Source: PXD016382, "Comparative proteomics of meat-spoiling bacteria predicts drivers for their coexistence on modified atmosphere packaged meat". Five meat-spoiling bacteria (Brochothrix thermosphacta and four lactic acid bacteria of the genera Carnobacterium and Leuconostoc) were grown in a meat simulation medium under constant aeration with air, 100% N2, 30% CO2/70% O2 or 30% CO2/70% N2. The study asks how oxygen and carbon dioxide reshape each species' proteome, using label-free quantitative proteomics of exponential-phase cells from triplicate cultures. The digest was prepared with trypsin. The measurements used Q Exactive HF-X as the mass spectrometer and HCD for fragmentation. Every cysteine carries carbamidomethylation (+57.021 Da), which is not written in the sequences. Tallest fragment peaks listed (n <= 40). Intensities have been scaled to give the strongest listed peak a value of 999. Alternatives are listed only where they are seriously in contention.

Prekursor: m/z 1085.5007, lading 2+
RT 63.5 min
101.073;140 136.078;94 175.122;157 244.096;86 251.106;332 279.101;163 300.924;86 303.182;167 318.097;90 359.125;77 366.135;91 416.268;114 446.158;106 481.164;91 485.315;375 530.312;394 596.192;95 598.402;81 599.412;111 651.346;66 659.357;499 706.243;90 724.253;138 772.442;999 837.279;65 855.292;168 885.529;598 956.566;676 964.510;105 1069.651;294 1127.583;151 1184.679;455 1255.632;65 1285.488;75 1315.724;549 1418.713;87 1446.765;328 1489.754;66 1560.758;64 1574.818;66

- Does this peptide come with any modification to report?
  No.

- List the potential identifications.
  DYSDDQMMDLAILENLQR (0.90)

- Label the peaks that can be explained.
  {"101.073": "imm Q", "136.078": "imm Y", "175.122": "y1", "244.096": "internal-DQ", "251.106": "a2", "279.101": "b2", "303.182": "y2", "318.097": "internal-SDD", "359.125": "internal-DDQ", "366.135": "b3", "416.268": "y3", "446.158": "internal-SDDQ", "481.164": "b4", "530.312": "y4", "596.192": "b5", "659.357": "y5", "706.243": "b6-H2O", "724.253": "b6", "772.442": "y6", "837.279": "b7-H2O", "855.292": "b7", "885.529": "y7", "956.566": "y8", "1069.651": "y9", "1184.679": "y10", "1285.488": "b11", "1315.724": "y11", "1446.765": "y12", "1574.818": "y13"}